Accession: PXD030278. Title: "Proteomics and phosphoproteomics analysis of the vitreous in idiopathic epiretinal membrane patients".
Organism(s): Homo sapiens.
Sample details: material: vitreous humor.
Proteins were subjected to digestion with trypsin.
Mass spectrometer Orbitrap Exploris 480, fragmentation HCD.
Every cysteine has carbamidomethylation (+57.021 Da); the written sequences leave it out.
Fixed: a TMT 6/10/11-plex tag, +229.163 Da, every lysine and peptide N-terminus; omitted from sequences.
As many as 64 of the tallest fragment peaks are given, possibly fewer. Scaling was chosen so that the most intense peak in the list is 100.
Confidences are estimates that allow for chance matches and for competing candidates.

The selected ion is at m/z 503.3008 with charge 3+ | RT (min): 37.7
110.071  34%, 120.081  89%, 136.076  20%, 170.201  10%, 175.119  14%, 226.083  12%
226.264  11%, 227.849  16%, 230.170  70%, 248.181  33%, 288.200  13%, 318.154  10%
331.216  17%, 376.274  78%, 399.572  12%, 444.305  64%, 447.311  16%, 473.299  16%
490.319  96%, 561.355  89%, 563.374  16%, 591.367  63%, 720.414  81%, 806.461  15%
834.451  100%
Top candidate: TIFENLANK
Conf.: firm
Theoretical neutral mass: 1506.8812 Da
Error: -0.4 ppm
Explained intensity: 80%
Bond coverage: 8 of 8
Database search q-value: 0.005
Protein: Serotransferrin (TF, P02787)
Protein positions: 228-236
Taxon: Homo sapiens
Identified fragments:
110.071  34% = n/a, 120.081  89% = immonium F, 136.076  20% = n/a, 170.201  10% = n/a, 175.119  14% = n/a, 226.083  12% = n/a
226.264  11% = n/a, 227.849  16% = n/a, 230.170  70% = tag ion, 248.181  33% = n/a, 288.200  13% = n/a, 318.154  10% = n/a
331.216  17% = b1, 376.274  78% = y1, 399.572  12% = n/a, 444.305  64% = b2, 447.311  16% = n/a, 473.299  16% = y2-NH3
490.319  96% = y2, 561.355  89% = y3, 563.374  16% = a3, 591.367  63% = b3, 720.414  81% = b4, 806.461  15% = a5
834.451  100% = b5